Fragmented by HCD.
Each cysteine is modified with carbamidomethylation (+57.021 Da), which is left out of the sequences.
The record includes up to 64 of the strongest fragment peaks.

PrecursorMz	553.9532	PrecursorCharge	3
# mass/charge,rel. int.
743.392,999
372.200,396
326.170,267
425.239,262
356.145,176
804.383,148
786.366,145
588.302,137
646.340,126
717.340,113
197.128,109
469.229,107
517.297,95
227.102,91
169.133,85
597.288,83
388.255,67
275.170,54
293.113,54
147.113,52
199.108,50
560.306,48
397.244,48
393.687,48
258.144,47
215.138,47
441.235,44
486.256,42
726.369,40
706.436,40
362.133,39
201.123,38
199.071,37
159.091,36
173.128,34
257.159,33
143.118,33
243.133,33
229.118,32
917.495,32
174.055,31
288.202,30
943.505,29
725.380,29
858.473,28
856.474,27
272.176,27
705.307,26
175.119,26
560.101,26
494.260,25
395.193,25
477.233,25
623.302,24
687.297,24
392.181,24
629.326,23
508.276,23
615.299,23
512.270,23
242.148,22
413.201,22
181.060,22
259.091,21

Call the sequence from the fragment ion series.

For the precursor at m/z 553.9532 in charge state 3+, the neutral mass is 1658.838 Da.

y ladder (C-terminus first), start = water + proton (19.018):
y1 147.113: +128.095 = K
y2 275.170: +128.057 = Q
y3 388.255: +113.085 = L/I
y4 517.297: +129.042 = E
y5 646.340: +129.043 = E
y6 743.392: +97.052 = P
y7 856.474: +113.082 = L/I
y8 943.505: +87.031 = S
From the end of the y ladder to the whole peptide (MH+): 716.34 = a gap (residues unknown)

With a proton (1.007) as the starting point, the b ladder from the N-terminus reads:
b2 197.128: +196.121 = a gap consistent with P + V
b3 326.170: +129.042 = E
b4 425.239: +99.069 = V
b5 588.302: +163.063 = Y
b6 717.340: +129.038 = E
b7 804.383: +87.043 = S

Combined: <196.121>EVYESLPEELQK. These steps give only the mass of each gap. I and L are not distinguished.

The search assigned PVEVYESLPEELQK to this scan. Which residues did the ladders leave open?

196.121 = PV (calculated 196.121)
Peptide mass: 1658.840 Da (calculated).

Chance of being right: 99%
Peak assignments: 147.113 is y1, 169.133 is a2, 173.128 is internal-SL-CO, 197.128 is b2, 199.108 is internal-PE-CO, 201.123 is internal-SL, 215.138 is internal-EL-CO, 227.102 is internal-PE, 229.118 is internal-VE, 242.148 is internal-LQ, 243.133 is internal-EL, 257.159 is y2-H2O, 258.144 is y2-NH3, 259.091 is internal-EE, 275.170 is y2, 293.113 is internal-YE, 326.170 is b3, 356.145 is internal-PEE, 372.200 is y6^2+, 388.255 is y3, 392.181 is internal-EVY, 397.244 is a4, 425.239 is b4, 469.229 is internal-LPEE, 517.297 is y4, 560.306 is a5, 588.302 is b5, 597.288 is internal-PEELQ, 646.340 is y5, 717.340 is b6, 725.380 is y6-H2O, 726.369 is y6-NH3, 743.392 is y6, 786.366 is b7-H2O, 804.383 is b7, 856.474 is y7, 943.505 is y8